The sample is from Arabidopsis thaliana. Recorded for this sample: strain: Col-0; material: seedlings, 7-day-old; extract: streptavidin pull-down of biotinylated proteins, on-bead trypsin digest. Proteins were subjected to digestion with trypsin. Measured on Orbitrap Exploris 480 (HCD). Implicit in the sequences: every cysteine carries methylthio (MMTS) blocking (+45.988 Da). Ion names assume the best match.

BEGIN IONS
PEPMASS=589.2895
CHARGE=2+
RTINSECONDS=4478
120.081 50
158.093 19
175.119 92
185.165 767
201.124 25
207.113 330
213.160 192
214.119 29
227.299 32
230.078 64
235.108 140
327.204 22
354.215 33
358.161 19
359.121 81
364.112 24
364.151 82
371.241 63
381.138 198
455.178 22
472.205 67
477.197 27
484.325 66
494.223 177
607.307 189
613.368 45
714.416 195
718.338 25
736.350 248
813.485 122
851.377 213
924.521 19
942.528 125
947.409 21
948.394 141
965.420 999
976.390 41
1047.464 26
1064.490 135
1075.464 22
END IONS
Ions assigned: y1 = 175.119, y3 = 381.138, y4 = 494.223, y5 = 607.307, y6 = 736.350, y7 = 851.377, y8 = 965.420, y9 = 1064.490, b2 = 213.160, b3 = 327.204, y1-NH3 = 158.093, y3-NH3 = 364.112, y4-NH3 = 477.197, y6-H2O = 718.338, y8-H2O = 947.409, y8-NH3 = 948.394, y9-NH3 = 1047.464, a2 = 185.165, internal VN = 214.119, internal ND = 230.078, internal DEL = 358.161, internal NDE = 359.121, internal NDEL = 472.205
Peptide call: LVNDELIGCR
Confidence in the match: very strong
Elemental formula: C48H84N14O16S2; Monoisotopic mass: 1176.5631 Da; Error: +1.1 ppm; Explained intensity: 73%; Bonds covered: 8 of 9; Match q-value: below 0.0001